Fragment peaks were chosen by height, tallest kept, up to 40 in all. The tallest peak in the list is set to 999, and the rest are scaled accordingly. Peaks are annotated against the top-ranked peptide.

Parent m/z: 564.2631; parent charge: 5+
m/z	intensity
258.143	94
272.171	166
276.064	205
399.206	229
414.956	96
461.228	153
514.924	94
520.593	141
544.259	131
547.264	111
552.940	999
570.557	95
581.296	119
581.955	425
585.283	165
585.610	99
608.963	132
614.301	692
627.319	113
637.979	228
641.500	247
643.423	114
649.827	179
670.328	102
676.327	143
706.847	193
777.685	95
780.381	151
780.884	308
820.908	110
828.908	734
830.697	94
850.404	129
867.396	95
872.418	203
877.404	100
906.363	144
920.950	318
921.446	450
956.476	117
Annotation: 399.206 y3 +SHR; 627.319 y5 +LD; 581.296 y10^2; 649.827 y11^2 +H; 706.847 y12^2 +N; 780.381 y13^2 +F; 520.593 y13^3; 828.908 y14^2 +P; 552.940 y14^3; 872.418 y15^2 +S; 581.955 y15^3; 920.950 y16^2 +P; 614.301 y16^3; 956.476 y17^2 +A; 637.979 y17^3; 676.327 y18^3 +D; 777.685 y21^3 +GSC(+57.02); 258.143 b3 +VAS; 906.363 b10; 276.064 int C(+57.02)D; 921.446 y16^2+i
Leading candidate: VASASAGSC(+57.02)DAPSPFNHRPGSHLDSHR
Confidence in the match: high, 99%
Other possibilities: nothing close
Elemental formula: C116H177N41O40S
Calculated monoisotopic mass: 2816.2797 Da
Error: -0.2 ppm
Bonds covered: 13 of 26
Order not shown by the fragments: V1-S3, A4-A6, G7-C9, R18-H22, L23-D24, S25-R27

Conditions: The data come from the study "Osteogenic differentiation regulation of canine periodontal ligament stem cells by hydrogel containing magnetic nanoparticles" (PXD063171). The sample derives from Canis lupus lupus. Sample conditions: material: periodontal ligament stem cells. Enzymatic digestion was performed using trypsin. The data come from Q Exactive.